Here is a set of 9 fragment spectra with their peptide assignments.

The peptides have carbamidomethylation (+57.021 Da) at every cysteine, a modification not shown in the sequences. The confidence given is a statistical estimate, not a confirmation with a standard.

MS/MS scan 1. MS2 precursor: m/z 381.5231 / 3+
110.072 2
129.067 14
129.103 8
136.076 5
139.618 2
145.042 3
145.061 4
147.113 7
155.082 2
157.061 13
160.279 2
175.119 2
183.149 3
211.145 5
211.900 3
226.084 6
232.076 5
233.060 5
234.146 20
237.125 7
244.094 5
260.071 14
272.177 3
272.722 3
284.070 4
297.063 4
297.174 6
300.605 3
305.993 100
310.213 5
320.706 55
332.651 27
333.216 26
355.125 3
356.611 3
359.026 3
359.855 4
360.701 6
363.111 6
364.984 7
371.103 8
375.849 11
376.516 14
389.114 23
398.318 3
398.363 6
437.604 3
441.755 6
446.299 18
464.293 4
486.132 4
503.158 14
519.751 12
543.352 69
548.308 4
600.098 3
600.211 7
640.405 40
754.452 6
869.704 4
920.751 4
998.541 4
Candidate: [Acetyl]-GCENPPIVSK 0.99
Elemental formula: C48H79N13O17S
Precursor mass error: +3.2 ppm
Explained intensity: 54%
Species: Homo sapiens
Matched peaks:
543.352  y5
320.706  y6^2
640.405  y6
333.216  y3
389.114  b3
234.146  y2
446.299  y4
260.071  b2
503.158  b4
375.849  precursor-NH3^3
129.103  y1-H2O
371.103  b3-H2O
147.113  y1
600.211  b5
754.452  y7
226.084  internal EN-H2O
310.213  internal PIV
211.145  internal PI
244.094  internal EN
232.076  a2
486.132  b4-NH3
272.177  y5^2
183.149  internal PI-CO

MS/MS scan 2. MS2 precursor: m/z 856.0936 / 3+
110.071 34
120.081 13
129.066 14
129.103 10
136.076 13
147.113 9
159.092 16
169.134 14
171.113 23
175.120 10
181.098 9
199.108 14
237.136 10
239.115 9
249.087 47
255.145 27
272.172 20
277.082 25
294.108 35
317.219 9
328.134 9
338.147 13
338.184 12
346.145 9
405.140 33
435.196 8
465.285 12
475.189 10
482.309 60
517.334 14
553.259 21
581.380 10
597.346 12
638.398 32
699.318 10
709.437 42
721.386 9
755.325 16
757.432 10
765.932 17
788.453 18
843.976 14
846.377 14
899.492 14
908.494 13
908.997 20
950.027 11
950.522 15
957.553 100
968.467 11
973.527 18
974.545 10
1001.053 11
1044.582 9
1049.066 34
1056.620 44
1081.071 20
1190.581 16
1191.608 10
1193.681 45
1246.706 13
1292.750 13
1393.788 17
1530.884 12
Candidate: [Carbamyl]-SYQPTMEGVHTVHVTFAGVPIPR 0.90
Elemental formula: C115H176N32O33S
Precursor mass error: -8.1 ppm
Explained intensity: 61%
Species: Homo sapiens
Matched peaks:
957.553  y9
482.309  y4
1193.681  y11
1056.620  y10
709.437  y7
294.108  b2
110.071  immonium H
405.140  b3-NH3
638.398  y6
255.145  y2-NH3
171.113  internal PT-CO
908.997  y17^2+i
272.172  y2
765.932  y14^2
1393.788  y13
129.066  internal AG
843.976  y16^2
899.492  y17-H2O^2
199.108  internal PT
120.081  immonium F
1292.750  y12
908.494  y17^2
136.076  immonium Y
597.346  y11^2
338.184  internal VHT
465.285  y4-NH3
237.136  internal VH
581.380  y5
175.120  y1
239.115  internal HT
181.098  internal PT-H2O

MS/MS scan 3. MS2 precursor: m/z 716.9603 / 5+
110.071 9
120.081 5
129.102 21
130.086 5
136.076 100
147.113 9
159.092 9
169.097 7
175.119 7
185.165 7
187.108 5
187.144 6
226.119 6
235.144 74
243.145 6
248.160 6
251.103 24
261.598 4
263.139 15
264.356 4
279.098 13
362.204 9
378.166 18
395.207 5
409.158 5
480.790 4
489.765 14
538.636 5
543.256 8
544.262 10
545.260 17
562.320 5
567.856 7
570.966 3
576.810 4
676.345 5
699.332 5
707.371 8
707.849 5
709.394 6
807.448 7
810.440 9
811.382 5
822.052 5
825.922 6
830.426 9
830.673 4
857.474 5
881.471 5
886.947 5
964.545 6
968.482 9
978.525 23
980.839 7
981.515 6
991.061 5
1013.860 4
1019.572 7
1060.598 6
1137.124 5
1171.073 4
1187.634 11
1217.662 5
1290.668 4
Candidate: YVDYVNCGHVTAYGPGLTHGVVNKPATFTVNTK with an M+1 precursor 0.90
Elemental formula: C161H243N43O48S
Explained intensity: 65%
Species: Homo sapiens
Matched peaks:
136.076  immonium Y
235.144  a2
251.103  internal DY-CO
978.525  y9
129.102  y1-H2O
378.166  b3
263.139  b2
489.765  y9^2
279.098  internal DY
110.071  immonium H
147.113  y1
362.204  y3
810.440  y7
980.839  y28^3
169.097  internal PA
1019.572  y20^2
243.145  internal NK
709.394  y6
248.160  y2
991.061  y19^2
130.086  y1-NH3
120.081  immonium F
881.471  y8
562.320  y5
395.207  internal GHVT
857.474  y16^2
1013.860  y29^3

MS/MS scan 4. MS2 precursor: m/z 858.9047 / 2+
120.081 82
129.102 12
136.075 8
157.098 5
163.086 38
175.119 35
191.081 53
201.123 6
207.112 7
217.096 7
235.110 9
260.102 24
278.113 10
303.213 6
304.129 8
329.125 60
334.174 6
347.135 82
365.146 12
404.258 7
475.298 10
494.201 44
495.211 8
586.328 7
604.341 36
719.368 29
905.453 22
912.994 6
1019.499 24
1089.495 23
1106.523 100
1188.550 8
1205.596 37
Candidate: [Carbamyl]-FSSFVSNWDEATKR 0.99
Elemental formula: C76H109N21O25
Precursor mass error: +2.6 ppm
Explained intensity: 86%
Species: Homo sapiens
Matched peaks:
1106.523  y9
347.135  b3-H2O
120.081  immonium F
191.081  b1
494.201  b4-H2O
163.086  a1
1205.596  y10
604.341  y5
175.119  y1
719.368  y6
1019.499  y8
260.102  b2-H2O
1089.495  y9-NH3
905.453  y7
365.146  b3
278.113  b2
475.298  y4
235.110  internal SF
1188.550  y10-NH3
207.112  internal SF-CO
404.258  y3
217.096  internal SF-H2O
586.328  y5-H2O
303.213  y2
334.174  internal SFV

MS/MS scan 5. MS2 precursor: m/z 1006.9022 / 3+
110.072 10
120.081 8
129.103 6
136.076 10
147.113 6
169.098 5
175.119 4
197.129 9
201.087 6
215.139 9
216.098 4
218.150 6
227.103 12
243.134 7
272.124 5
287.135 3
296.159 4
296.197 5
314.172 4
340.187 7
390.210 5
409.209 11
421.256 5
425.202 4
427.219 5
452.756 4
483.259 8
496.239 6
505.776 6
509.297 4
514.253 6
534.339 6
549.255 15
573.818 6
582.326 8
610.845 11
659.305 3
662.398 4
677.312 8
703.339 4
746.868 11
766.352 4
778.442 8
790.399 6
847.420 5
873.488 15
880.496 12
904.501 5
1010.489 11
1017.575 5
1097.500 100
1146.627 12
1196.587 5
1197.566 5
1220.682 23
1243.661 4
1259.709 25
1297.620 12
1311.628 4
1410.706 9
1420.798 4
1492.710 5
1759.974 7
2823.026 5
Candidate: GLLHLQQNIEIPEISLPIHPMITNVAK 0.99
Elemental formula: C137H228N36O38S
Precursor mass error: +3.7 ppm
Explained intensity: 34%
Species: Homo sapiens
Matched peaks:
1259.709  b11
1220.682  y11
873.488  y8
1146.627  b10
880.496  y16^2
610.845  y11^2
110.072  immonium H
1759.974  y16
340.187  internal EIP
573.818  b10^2
505.776  y9^2
534.339  b5
218.150  y2
129.103  y1-H2O
147.113  y1
904.501  b8
1017.575  b9
421.256  b4
427.219  internal PEIS
662.398  b6
1420.798  y13
452.756  b8^2
509.297  b9^2

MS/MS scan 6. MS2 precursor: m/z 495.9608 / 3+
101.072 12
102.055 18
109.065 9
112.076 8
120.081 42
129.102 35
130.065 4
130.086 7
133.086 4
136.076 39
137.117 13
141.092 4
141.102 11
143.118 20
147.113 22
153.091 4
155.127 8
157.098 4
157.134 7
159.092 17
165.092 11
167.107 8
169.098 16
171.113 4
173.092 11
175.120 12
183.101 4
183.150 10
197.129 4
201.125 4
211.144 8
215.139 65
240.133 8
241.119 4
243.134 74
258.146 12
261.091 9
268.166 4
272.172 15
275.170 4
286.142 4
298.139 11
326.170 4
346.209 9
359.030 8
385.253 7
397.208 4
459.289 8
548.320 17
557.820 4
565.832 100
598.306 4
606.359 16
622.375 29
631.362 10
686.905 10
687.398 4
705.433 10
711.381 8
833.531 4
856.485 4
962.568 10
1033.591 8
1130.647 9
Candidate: IEIPAEKVFLAQK 0.99
Elemental formula: C70H116N16O19
Precursor mass error: +0.2 ppm
Explained intensity: 65%
Matched peaks:
565.832  y10^2
243.134  b2
215.139  a2
120.081  immonium F
129.102  y1-H2O
622.375  y11^2
147.113  y1
102.055  immonium E
169.098  internal PA
606.359  y5
101.072  immonium Q
258.146  y2-NH3
298.139  internal PAE
141.102  internal PA-CO
165.092  y3-NH3^2
705.433  y6
962.568  y8
183.150  internal IP-CO
686.905  y12^2
1130.647  y10
346.209  y3
211.144  internal IP
1033.591  y9
459.289  y4
130.086  y1-NH3
275.170  y2
833.531  y7

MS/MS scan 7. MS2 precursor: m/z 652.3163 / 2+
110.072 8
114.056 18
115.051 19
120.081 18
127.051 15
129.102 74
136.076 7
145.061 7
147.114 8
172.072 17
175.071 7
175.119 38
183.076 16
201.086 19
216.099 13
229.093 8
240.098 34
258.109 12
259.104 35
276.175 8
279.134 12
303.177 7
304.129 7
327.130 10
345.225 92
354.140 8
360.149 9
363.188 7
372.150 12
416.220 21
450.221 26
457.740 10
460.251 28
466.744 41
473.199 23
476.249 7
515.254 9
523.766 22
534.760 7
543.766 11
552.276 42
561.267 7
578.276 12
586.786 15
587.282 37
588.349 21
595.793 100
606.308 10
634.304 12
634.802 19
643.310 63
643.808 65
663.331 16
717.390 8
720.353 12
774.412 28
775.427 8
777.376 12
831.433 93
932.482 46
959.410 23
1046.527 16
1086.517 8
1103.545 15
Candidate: [Acetyl]-ASGNTGGEKDGLR 0.99
Elemental formula: C51H86N18O22
Precursor mass error: +1.3 ppm
Explained intensity: 77%
Species: Homo sapiens
Matched peaks:
595.793  y12^2
831.433  y8
345.225  y3
643.808  precursor-NH3^2
643.310  precursor-H2O^2
932.482  y9
552.276  y11^2
466.744  y9^2
175.119  y1
587.282  y12-NH3^2
259.104  internal SGN
240.098  b3-H2O
460.251  y4
774.412  y7
473.199  b5
959.410  b10
523.766  y10^2
588.349  y5
416.220  y8^2
115.051  internal GG
201.086  b2
114.056  b1
172.072  internal GN
183.076  b2-H2O
1046.527  y10
586.786  y12-H2O^2
1103.545  y11
127.051  internal SG-H2O
216.099  internal NT
258.109  b3
372.150  b4
543.766  y11-NH3^2
457.740  y9-H2O^2
515.254  y10-NH3^2
1086.517  y11-NH3
354.140  b4-H2O
717.390  y6
145.061  internal SG

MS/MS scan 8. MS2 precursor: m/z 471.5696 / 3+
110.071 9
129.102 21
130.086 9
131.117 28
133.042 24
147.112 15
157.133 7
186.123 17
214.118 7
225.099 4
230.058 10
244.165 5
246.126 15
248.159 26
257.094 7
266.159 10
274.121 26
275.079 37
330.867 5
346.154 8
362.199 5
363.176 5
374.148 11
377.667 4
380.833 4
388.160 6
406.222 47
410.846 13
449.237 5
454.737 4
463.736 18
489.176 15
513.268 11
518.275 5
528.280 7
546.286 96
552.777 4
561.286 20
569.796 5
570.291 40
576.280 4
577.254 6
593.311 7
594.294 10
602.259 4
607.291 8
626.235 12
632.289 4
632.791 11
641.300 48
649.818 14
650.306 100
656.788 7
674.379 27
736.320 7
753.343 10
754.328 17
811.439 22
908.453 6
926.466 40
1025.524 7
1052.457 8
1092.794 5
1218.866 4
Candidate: ICNVN[Deamidated]HKPSNTK 0.99
Elemental formula: C58H97N19O20S
Precursor mass error: -0.6 ppm
Explained intensity: 75%
Matched peaks:
650.306  y11^2
546.286  y5
641.300  y11-H2O^2
406.222  y7^2
570.291  y10^2
926.466  y8
275.079  internal CN
674.379  y6
248.159  y2
274.121  b2
133.042  immonium C(cam)
811.439  y7
129.102  y1-H2O
561.286  y10-H2O^2
463.736  y8^2
186.123  internal NV-CO
147.112  y1
246.126  a2
489.176  internal CNVN[Deamidated]
374.148  internal CNV
513.268  y9^2
266.159  internal HK
110.071  immonium H
130.086  y1-NH3
214.118  internal NV
528.280  y5-H2O
1025.524  y9
388.160  b3
908.453  y8-H2O
449.237  y4
362.199  y3
602.259  b5

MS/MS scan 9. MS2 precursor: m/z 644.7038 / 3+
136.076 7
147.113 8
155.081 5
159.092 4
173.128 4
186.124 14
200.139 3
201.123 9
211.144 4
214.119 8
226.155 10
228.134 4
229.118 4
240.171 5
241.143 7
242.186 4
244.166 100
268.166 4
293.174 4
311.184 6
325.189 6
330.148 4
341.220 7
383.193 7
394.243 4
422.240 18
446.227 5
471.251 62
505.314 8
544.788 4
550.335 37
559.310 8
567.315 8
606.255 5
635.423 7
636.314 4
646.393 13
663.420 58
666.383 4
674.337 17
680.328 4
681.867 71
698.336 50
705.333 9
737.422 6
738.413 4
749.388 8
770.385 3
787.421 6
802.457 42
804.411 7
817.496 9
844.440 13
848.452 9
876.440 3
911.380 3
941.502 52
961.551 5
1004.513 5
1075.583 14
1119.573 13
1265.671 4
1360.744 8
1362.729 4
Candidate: [Acetyl]-TGKKLPPGGIPGIDLSDPK 0.90
Elemental formula: C87H146N22O27
Precursor mass error: +8.7 ppm
Explained intensity: 57%
Matched peaks:
244.166  y2
681.867  y14^2
471.251  y9^2
941.502  y9
802.457  y16^2
422.240  internal PPGGI
674.337  y6
186.124  internal GK
844.440  y8
226.155  y2-H2O
201.123  internal LS
147.113  y1
559.310  y5
383.193  internal PGID
325.189  internal PGGI
787.421  y7
155.081  internal PG
446.227  y4
1265.671  y13
229.118  internal ID
268.166  internal GIP
173.128  internal LS-CO
242.186  internal KL
1362.729  y14
211.144  internal LP
738.413  y15^2
228.134  internal GGI

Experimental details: Sample from Homo sapiens. The experiment used HCD for fragmentation.